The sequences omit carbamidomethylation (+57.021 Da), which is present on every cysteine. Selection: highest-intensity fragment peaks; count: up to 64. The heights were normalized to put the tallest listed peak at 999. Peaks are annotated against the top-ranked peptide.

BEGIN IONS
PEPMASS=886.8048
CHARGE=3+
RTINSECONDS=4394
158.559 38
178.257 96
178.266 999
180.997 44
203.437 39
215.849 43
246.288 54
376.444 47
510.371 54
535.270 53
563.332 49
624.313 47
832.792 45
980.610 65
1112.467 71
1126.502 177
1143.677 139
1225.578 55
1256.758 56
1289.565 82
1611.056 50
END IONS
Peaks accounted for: 535.270 = y5, 1126.502 = y11, 1289.565 = y12, 980.610 = b10, 1143.677 = b11, 1256.758 = b12, 563.332 = b11-H2O++
Leading candidate: GLSLLKPLGTYILYGSSNM[+15.9949]VTGETK
P(correct): 90%
Modified residues: oxidation on M19; Molecular formula: C119H196N28O38S; Monoisotopic mass: 2657.3986 Da; Mass error: -2.3 ppm; Bond coverage: 6 of 24; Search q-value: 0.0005; Protein: Vesicle amine transport 1 like (VAT1L, A0A096NH62); Protein positions: 304-328; Neutral mass: 2657.393 Da

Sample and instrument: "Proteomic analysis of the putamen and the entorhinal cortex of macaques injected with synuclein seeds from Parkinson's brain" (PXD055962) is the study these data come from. Sample details: organism: Papio (baboon). Proteolysis was carried out with trypsin. Fragment spectra were generated by HCD and measured on Orbitrap Fusion Lumos.